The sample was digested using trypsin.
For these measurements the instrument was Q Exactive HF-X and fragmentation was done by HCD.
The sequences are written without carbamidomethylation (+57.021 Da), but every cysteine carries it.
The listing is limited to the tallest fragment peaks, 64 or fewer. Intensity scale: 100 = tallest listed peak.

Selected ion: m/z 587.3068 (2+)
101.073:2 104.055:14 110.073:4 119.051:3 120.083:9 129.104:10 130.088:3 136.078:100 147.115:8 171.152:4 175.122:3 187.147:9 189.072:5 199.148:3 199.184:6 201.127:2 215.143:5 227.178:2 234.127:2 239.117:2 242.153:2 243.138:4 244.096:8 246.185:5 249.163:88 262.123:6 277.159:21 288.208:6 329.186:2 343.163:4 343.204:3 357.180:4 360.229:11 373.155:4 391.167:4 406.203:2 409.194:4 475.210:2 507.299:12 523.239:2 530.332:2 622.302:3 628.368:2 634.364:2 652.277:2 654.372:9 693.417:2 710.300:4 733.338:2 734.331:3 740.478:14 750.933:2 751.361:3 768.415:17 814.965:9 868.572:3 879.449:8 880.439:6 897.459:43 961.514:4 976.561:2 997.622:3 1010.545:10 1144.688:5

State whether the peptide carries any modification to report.
The answer is no.

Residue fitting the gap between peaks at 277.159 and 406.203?
The gap amounts to 129.044; the matching residue is glutamate (E) at residue mass 129.043.

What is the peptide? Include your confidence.
YLENFFNVK
Posterior probability: 0.90

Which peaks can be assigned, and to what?
120.083 Imm-F, 129.104 y1-18, 130.088 y1-17, 136.078 Imm-Y, 147.115 y1, 215.143 int(LE-28), 234.127 int(NF-28), 243.138 int(LE), 244.096 int(EN), 246.185 y2, 249.163 a2, 262.123 int(NF), 277.159 b2, 343.204 y3-17, 357.180 int(LEN), 360.229 y3, 373.155 int(ENF-18), 391.167 int(ENF), 406.203 b3, 409.194 int(NFF), 507.299 y4, 523.239 int(NFFN), 654.372 y5, 768.415 y6, 879.449 y7-18, 880.439 y7-17, 897.459 y7, 1010.545 y8
Likely interfering peptide: MGADLQFEKPILELR [z=3] - 175.122 y1, 189.072 b2, 288.208 y2, 740.478 y6, 868.572 y7, 997.622 y8, 1144.688 y9